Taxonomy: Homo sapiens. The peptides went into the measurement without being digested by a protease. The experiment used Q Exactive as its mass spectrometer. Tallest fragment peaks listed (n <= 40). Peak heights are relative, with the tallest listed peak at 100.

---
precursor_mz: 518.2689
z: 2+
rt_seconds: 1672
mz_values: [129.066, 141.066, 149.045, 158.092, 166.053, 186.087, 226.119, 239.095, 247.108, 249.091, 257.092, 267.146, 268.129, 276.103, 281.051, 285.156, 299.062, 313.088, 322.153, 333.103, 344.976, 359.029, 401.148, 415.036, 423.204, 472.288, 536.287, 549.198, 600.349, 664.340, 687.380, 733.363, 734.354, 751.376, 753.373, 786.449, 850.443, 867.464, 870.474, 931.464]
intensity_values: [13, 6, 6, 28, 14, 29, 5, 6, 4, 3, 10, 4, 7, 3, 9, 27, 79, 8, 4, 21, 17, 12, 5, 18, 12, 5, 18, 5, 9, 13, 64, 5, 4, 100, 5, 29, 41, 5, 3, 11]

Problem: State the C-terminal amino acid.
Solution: Methionine, symbol M.

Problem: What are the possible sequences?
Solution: NAVSQITRM[+15.9949]
Match confidence: confident

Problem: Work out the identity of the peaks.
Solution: a2 (158.092), y1 (166.053), b2 (186.087), b3-H2O (267.146), b3-NH3 (268.129), b3 (285.156), y2 (322.153), y3 (423.204), y4-CH4SO (472.288), y4 (536.287), y5-CH4SO (600.349), y5 (664.340), y6-CH4SO (687.380), y6-H2O (733.363), y6-NH3 (734.354), y6 (751.376), y7-CH4SO (786.449), y7 (850.443), b8 (870.474)

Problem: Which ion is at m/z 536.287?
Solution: Peak at m/z 536.287, assigned y4: the last 4 residues (ITRM), charge 1+.